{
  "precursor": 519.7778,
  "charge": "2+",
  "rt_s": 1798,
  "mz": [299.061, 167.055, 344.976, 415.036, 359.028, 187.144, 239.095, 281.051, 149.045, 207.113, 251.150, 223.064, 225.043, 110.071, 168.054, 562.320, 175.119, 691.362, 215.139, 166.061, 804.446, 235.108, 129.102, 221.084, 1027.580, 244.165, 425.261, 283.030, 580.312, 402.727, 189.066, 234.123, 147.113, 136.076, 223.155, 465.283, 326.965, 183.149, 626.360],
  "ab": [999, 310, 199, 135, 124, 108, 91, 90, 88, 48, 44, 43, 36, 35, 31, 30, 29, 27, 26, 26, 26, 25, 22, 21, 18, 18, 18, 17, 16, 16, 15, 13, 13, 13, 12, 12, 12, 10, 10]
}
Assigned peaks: {"immonium H": 110.071, "y(1)": 175.119, "a(2)": 207.113, "b(2)": 235.108, "y(6) 2+": 402.727, "y(3)": 425.261, "y(4)": 562.320, "y(5)": 691.362, "y(6)": 804.446}
Peptide matches:
1. SFLEHHLR	90%
Precursor mass error: +0.4 ppm | Explained intensity: 9% | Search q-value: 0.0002 | Organism: Phaffia rhodozyma

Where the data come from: Organism of origin: Phaffia rhodozyma. The sample: strain: CBS 6938; genotype: wild type; material: cells; time: 12 h culture; extract: K-ε-GG ubiquitin remnant peptide enrichment. Proteins were proteolysed with trypsin. Precursors were fragmented using HCD; instrument: Q Exactive HF-X.